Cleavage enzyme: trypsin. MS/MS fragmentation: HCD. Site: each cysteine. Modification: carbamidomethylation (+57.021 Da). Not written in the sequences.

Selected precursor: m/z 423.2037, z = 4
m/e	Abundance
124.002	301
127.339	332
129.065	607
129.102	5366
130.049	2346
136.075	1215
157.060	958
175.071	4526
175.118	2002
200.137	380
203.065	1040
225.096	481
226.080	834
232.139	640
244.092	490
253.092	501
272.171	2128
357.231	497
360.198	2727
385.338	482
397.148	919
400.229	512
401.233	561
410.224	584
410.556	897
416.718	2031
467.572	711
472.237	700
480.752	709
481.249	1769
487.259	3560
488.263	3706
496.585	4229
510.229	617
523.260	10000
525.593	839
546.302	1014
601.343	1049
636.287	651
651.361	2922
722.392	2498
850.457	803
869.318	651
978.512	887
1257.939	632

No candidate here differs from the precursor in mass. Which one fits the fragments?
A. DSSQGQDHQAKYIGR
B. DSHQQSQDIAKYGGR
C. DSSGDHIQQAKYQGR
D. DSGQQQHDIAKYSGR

Candidate C. b and y ion matches: 6 for A, 6 for B, 14 for C and 5 for D.

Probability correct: 0.99
Peak annotations:
523.260 y4
175.071 a2
496.585 y13^3
651.361 y5
360.198 y3
722.392 y6
175.118 y1
481.249 y8-NH3^2
136.075 Y immonium
203.065 b2
546.302 y9^2
397.148 SGDH internal
978.512 y8
525.593 y14^3
850.457 y7
467.572 y12^3
232.139 y2
410.224 y10^3
253.092 DH internal
225.096 DH-CO internal
200.137 AK internal